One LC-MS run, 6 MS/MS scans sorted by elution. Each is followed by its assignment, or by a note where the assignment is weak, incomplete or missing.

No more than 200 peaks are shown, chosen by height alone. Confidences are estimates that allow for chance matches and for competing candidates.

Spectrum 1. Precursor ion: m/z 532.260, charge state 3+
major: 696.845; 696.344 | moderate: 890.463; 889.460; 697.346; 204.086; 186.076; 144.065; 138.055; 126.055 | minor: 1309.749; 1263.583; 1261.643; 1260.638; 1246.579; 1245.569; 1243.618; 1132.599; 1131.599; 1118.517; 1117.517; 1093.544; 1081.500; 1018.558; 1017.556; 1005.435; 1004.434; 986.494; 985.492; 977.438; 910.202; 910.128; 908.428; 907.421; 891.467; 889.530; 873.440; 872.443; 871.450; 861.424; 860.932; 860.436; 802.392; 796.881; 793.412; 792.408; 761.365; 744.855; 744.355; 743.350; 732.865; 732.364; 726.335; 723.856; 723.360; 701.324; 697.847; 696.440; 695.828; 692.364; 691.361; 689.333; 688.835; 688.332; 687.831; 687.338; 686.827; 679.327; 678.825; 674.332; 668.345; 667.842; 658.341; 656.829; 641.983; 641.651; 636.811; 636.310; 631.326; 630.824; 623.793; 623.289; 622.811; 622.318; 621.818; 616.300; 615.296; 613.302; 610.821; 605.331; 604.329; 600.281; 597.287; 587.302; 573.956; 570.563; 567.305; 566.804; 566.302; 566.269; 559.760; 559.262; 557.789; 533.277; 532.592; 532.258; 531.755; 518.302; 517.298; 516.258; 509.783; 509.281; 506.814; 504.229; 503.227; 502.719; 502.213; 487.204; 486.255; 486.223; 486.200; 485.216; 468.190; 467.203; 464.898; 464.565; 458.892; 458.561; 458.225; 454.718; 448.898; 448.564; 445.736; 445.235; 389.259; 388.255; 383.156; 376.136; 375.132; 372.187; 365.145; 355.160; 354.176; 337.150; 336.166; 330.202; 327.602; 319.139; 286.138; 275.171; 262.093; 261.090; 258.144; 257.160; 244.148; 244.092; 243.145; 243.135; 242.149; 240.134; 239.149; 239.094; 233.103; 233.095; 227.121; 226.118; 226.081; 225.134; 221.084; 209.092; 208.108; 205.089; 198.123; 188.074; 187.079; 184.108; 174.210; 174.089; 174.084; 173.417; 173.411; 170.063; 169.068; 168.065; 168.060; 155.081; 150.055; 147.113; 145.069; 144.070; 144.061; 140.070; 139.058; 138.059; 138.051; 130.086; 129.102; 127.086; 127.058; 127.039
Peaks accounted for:
- y1, 147.11
- y2, 275.17
- y3, 388.26
- y5, 604.33
- y6, 691.36
- y7, 792.41
- y8, 889.46
- y9, 1017.56
- y9++, 509.28
- y10, 1131.60
- y10++, 566.30
- y11++, 630.82
- b2, 261.09
- b3, 375.13
- b4, 503.23
- b9, 1004.43
- b10, 1117.52
- b11, 1245.57
- y1-H2O, 129.10
- y2-H2O, 257.16
- y2-NH3, 258.14
- y8-H2O, 871.45
- y11-H2O++, 621.82
- b4-NH3, 486.20
- a2, 233.10
- HexNAc fragment, 138.06
- HexNAc fragment, 144.07
- HexNAc-2H2O, 168.07
- HexNAc-H2O, 186.08
- HexNAc, 204.09
- Y0+++, 464.57
- Y0++, 696.34
- prec+++, 532.26
- internal EN-H2O, 226.08
- internal LQ, 242.15
- internal EL, 243.14
- internal NK, 243.15
- internal EN, 244.09
- internal PTS, 286.14
- internal ENK-H2O, 354.18
- internal ENK, 372.19
- internal SELQ, 458.23
- internal PTSSE, 502.21
- internal PTSSEL, 615.30
- HexNAc fragment 13C, 139.06
- HexNAc fragment 13C, 145.07
- HexNAc-2H2O 13C, 169.07
- HexNAc-H2O 13C, 187.08
- HexNAc 13C, 205.09
- internal NK 13C, 244.15
- b2 13C, 262.09
- b3 13C, 376.14
- y3 13C, 389.26
- Y0+++ 13C, 464.90
- b4-NH3 13C, 487.20
- b4 13C, 504.23
- y9++ 13C, 509.78
- y10++ 13C, 566.80
- y10++ 13C2, 567.31
- y5 13C, 605.33
- internal PTSSEL 13C, 616.30
- y11-H2O++ 13C, 622.32
- y11++ 13C, 631.33
- y6 13C, 692.36
- Y0++ 13C, 696.85
- Y0++ 13C2, 697.35
- Y0++ 13C3, 697.85
- y7 13C, 793.41
- y8 13C, 890.46
- y8 13C2, 891.47
- b9 13C, 1005.44
- y9 13C, 1018.56
- b10 13C, 1118.52
- y10 13C, 1132.60
- b11 13C, 1246.58
Top hit: MENKPTSSELQK with O-linked sugar of composition HexNAc1 (+203.079 Da) (unlocalised)
Confidence: 0.90

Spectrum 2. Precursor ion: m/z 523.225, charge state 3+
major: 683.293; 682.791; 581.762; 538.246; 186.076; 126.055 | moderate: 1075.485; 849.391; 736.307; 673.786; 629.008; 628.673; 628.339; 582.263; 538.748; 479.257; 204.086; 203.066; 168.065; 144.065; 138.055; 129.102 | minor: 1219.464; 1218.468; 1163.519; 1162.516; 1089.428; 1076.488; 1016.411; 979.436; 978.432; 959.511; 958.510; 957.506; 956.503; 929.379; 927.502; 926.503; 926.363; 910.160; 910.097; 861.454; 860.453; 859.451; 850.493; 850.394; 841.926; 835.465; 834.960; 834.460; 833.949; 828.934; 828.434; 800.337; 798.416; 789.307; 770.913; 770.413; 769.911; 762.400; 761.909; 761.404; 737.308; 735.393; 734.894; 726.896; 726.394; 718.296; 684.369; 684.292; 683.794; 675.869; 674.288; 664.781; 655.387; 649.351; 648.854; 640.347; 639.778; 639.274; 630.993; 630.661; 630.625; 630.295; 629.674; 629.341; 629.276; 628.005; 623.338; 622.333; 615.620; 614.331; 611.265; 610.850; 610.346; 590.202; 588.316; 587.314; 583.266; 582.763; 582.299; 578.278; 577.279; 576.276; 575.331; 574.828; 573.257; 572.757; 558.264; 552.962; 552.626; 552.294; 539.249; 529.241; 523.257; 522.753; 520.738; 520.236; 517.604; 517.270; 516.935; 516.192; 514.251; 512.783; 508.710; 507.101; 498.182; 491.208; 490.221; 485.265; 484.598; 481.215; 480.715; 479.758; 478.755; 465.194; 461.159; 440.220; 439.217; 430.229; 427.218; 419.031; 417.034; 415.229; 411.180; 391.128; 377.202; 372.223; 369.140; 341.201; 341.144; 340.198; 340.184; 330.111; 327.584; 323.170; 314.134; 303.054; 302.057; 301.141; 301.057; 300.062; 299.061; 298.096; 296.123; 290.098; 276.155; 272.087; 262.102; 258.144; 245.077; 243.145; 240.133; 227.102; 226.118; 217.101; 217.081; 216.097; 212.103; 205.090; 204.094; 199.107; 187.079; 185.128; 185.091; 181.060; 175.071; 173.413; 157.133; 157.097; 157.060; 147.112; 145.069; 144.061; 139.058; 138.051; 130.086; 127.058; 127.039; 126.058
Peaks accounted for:
- y1, 147.11
- y2, 276.16
- y3, 439.22
- y4, 576.28
- y5, 736.31
- y6, 849.39
- y7, 978.43
- y8, 1075.49
- y8++, 538.25
- y9, 1162.52
- y9++, 581.76
- y10++, 639.27
- b2, 203.07
- b3, 290.10
- b5, 516.19
- b6, 629.28
- b8, 926.36
- b10, 1218.47
- y1-H2O, 129.10
- y1-NH3, 130.09
- y2-H2O, 258.14
- y4-H2O, 558.26
- y7-H2O++, 480.72
- y8-H2O++, 529.24
- y9-H2O++, 572.76
- b3-H2O, 272.09
- b5-H2O, 498.18
- a2, 175.07
- HexNAc fragment, 138.06
- HexNAc fragment, 144.07
- HexNAc-2H2O, 168.07
- HexNAc-H2O, 186.08
- HexNAc, 204.09
- Y0++, 682.79
- internal SP-CO, 157.10
- internal SP, 185.09
- internal PE-CO, 199.11
- internal PE, 227.10
- internal SPE-H2O, 296.12
- internal C[Carbamidomethyl]H, 298.10
- internal SPE, 314.13
- internal PEI, 340.18
- internal IC[Carbamidomethyl]H, 411.18
- internal SPEI, 427.22
- internal C[Carbamidomethyl]HY, 461.16
- internal C[Carbamidomethyl]HYE, 590.20
- internal PEIC[Carbamidomethyl]HY, 800.34
- HexNAc fragment 13C, 139.06
- HexNAc fragment 13C, 145.07
- HexNAc-H2O 13C, 187.08
- HexNAc 13C, 205.09
- y3 13C, 440.22
- y7-H2O++ 13C, 481.22
- y8++ 13C, 538.75
- y8++ 13C2, 539.25
- y9-H2O++ 13C, 573.26
- y4 13C, 577.28
- y4 13C2, 578.28
- y9++ 13C, 582.26
- y9++ 13C2, 582.76
- y9++ 13C3, 583.27
- y10++ 13C, 639.78
- Y0++ 13C, 683.29
- Y0++ 13C2, 683.79
- Y0++ 13C3, 684.29
- y5 13C, 737.31
- y6 13C, 850.39
- y7 13C, 979.44
- y8 13C, 1076.49
- y9 13C, 1163.52
- b10 13C, 1219.46
Top hit: SDSPEIC[Carbamidomethyl]HYEK with O-linked sugar of composition HexNAc1 (+203.079 Da) (unlocalised)
Confidence: 0.90

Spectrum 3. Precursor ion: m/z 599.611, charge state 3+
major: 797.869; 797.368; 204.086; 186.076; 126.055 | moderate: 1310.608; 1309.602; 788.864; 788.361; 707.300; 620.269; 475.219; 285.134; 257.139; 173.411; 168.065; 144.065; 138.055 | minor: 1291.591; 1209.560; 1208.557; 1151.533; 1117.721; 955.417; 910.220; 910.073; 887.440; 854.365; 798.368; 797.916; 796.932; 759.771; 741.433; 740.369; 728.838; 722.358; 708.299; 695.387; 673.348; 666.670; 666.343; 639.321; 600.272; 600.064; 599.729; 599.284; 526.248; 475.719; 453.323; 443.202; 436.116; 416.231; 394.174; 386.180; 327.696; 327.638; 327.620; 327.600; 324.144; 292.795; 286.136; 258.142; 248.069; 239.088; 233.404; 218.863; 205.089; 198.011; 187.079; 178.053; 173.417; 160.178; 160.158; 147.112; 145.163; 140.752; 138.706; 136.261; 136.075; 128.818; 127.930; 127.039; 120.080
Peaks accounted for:
- y1, 147.11
- y3, 394.17
- y5, 620.27
- y6, 707.30
- y7, 854.37
- y8, 955.42
- y10, 1151.53
- y11, 1208.56
- y12, 1309.60
- y13++, 728.84
- b2, 285.13
- b3, 386.18
- b4, 443.20
- b6, 639.32
- b7, 740.37
- b8, 887.44
- y12-H2O, 1291.59
- b7-H2O, 722.36
- a2, 257.14
- HexNAc fragment, 138.06
- HexNAc fragment, 144.07
- HexNAc-2H2O, 168.07
- HexNAc-H2O, 186.08
- HexNAc, 204.09
- Y0++, 797.37
- internal C[Carbamidomethyl]S, 248.07
- immonium F, 120.08
- HexNAc-H2O 13C, 187.08
- HexNAc 13C, 205.09
- a2 13C, 258.14
- b2 13C, 286.14
- y6 13C, 708.30
- Y0++ 13C, 797.87
- Y0++ 13C2, 798.37
- y11 13C, 1209.56
- y12 13C, 1310.61
Top hit: HFTGPVTFSPEC[Carbamidomethyl]SK, carrying O-linked sugar of composition HexNAc1 (+203.079 Da) at an undetermined site
Confidence: 0.90

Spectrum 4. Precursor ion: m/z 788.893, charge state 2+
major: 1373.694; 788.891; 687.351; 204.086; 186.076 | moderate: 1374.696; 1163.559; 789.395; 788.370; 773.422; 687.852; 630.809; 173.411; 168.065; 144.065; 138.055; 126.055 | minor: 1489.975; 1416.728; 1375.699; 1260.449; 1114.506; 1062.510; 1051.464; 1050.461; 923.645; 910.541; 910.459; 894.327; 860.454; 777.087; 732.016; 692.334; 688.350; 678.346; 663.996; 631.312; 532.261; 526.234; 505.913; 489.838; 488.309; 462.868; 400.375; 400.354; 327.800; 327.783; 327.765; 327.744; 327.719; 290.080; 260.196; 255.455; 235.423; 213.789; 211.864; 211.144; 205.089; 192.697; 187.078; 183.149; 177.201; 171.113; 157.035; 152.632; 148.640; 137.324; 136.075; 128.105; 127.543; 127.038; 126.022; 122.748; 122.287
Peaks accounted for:
- y2, 260.20
- y4, 488.31
- y7, 773.42
- y8, 860.45
- y10, 1062.51
- y11, 1163.56
- y12++, 630.81
- b2, 211.14
- b11, 1114.51
- a2, 183.15
- HexNAc fragment, 138.06
- HexNAc fragment, 144.07
- HexNAc-2H2O, 168.07
- HexNAc-H2O, 186.08
- HexNAc, 204.09
- Y0++, 687.35
- Y0, 1373.69
- prec++, 788.89
- HexNAc-H2O 13C, 187.08
- HexNAc 13C, 205.09
- y12++ 13C, 631.31
- Y0++ 13C, 687.85
- Y0++ 13C2, 688.35
- prec++ 13C, 789.40
- Y0 13C, 1374.70
- Y0 13C2, 1375.70
Top hit: LPTSDSPGMVELK, carrying O-linked sugar of composition HexNAc1 (+203.079 Da) at an undetermined site
Confidence: 0.90

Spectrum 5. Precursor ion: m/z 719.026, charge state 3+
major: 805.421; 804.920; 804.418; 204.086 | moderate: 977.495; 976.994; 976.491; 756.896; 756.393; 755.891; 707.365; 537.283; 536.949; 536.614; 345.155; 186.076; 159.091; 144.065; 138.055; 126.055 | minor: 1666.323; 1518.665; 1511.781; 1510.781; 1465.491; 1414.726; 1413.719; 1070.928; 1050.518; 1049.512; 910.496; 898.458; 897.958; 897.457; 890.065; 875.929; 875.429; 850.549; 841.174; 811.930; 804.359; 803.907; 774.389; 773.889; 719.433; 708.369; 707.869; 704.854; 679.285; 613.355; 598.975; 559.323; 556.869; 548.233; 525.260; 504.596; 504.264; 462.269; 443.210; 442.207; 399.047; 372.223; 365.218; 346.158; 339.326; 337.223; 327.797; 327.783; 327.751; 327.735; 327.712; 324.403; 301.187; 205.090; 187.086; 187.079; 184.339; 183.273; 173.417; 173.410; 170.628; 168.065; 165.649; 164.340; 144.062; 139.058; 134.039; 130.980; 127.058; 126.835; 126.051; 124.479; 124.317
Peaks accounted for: no ion series assigned
Top hit: unknown

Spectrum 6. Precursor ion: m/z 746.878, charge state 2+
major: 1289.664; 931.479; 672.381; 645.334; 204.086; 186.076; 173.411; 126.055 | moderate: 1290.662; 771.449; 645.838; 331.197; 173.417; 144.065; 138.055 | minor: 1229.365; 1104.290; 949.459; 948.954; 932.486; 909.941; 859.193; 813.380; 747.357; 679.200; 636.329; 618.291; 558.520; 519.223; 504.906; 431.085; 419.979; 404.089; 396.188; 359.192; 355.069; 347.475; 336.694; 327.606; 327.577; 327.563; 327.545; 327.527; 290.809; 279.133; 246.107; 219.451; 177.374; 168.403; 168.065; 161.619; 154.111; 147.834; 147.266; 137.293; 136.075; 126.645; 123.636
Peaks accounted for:
- y5, 672.38
- y5++, 336.69
- y6, 771.45
- y7, 931.48
- b3, 246.11
- b4, 359.19
- b5, 519.22
- b6, 618.29
- a4, 331.20
- HexNAc fragment, 138.06
- HexNAc fragment, 144.07
- HexNAc-2H2O, 168.07
- HexNAc-H2O, 186.08
- HexNAc, 204.09
- Y0++, 645.33
- Y0, 1289.66
- Y0++ 13C, 645.84
- y7 13C, 932.49
- Y0 13C, 1290.66
Top hit: TSGLC[Carbamidomethyl]VPLTWR, carrying O-linked sugar of composition HexNAc1 (+203.079 Da) at an undetermined site
Confidence: 0.90

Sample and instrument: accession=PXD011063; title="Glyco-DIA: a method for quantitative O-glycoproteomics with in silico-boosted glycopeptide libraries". The sample comes from Homo sapiens. Method development for quantitative O-glycoproteomics using data-independent acquisition with a spectral library of core1 O-glycopeptides built from cell lines and human serum. Sample conditions: material: cells; extract: tryptic digest, VVA lectin enrichment (Tn glycopeptides). Proteins were cut into peptides with trypsin. Acquired on Orbitrap Fusion with HCD.